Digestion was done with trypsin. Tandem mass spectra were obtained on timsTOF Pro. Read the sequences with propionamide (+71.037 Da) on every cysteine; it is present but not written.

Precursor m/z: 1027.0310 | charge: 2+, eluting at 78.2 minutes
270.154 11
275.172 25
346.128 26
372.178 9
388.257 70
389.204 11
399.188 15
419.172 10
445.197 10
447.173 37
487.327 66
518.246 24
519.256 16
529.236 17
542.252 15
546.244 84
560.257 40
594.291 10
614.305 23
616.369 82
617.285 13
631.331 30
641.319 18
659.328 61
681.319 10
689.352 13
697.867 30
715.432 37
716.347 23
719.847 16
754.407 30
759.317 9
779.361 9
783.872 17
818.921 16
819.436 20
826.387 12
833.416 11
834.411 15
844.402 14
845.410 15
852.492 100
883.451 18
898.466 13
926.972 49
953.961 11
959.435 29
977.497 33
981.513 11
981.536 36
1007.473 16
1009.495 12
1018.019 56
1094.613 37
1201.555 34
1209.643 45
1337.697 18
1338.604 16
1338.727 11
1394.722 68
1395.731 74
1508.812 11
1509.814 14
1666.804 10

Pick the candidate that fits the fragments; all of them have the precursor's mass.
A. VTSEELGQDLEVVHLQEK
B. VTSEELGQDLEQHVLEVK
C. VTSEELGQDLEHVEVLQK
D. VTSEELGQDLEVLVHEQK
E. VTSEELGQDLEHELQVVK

C, sequence VTSEELGQDLEHVEVLQK. The number of matched b and y ions is 19 for A, 19 for B, 27 for C, 20 for D and 21 for E.

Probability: 99%
Peaks accounted for: y2 (275.172); y3 (388.257); y4 (487.327); y5 (616.369); y6 (715.432); y7 (852.492); y8 (981.536); y9 (1094.613); y10 (1209.643); y11 (1337.697); y12 (1394.722); y12++ (697.867); y13++ (754.407); y14++ (818.921); y15++ (883.451); y16++ (926.972); y17++ (977.497); b5 (546.244); b6 (659.328); b7 (716.347); b8 (844.402); b9 (959.435); b11 (1201.555); b12 (1338.604); b14++ (783.872); b15++ (833.416); b17++ (953.961); y12-NH3++ (689.352); b4-H2O (399.188); b6-H2O (641.319); b8-H2O (826.387); a5 (518.246); a6 (631.331); prec-H2O++ (1018.019); int. EEL (372.178); int. TSEE (447.173); b8 isotope (845.410); y12 isotope (1395.731)